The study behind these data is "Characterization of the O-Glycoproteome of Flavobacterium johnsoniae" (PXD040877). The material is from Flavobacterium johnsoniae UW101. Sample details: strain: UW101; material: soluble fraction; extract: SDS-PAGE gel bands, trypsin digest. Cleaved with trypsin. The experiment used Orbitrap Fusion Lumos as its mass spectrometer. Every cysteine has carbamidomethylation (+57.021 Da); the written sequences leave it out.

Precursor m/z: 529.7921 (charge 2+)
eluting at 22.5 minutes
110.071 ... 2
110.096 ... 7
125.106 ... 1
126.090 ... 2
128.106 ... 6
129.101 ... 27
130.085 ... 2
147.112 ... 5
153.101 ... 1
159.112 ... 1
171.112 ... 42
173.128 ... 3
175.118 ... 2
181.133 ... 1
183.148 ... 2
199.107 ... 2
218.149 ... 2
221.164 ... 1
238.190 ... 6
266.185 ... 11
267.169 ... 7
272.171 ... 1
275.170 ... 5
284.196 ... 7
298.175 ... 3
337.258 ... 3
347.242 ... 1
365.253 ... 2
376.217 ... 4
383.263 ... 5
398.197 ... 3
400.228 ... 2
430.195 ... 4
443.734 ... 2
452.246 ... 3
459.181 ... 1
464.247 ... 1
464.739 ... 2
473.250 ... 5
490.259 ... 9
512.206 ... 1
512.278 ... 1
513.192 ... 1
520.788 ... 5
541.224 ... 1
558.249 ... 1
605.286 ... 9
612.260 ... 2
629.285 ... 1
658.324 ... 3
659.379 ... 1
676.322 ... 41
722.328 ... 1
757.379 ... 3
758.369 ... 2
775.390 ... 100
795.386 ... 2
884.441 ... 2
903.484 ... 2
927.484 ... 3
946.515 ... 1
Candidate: (+42.01)-LKVADNTGAK (confidence 80%)
Neutral mass: 1057.570 Da
Ions assigned: 147.11 [y1], 218.15 [y2], 275.17 [y3], 376.22 [y4], 490.26 [y5], 605.29 [y6], 676.32 [y7], 775.39 [y8], 903.48 [y9], 452.25 [y9++], 284.20 [b2], 383.26 [b3], 129.10 [y1-H2O], 130.09 [y1-NH3], 757.38 [y8-H2O], 758.37 [y8-NH3], 443.73 [y9-NH3++], 266.19 [b2-H2O], 267.17 [b2-NH3], 365.25 [b3-H2O], 128.11 [a1], 520.79 [p-H2O++], 171.11 [int VA]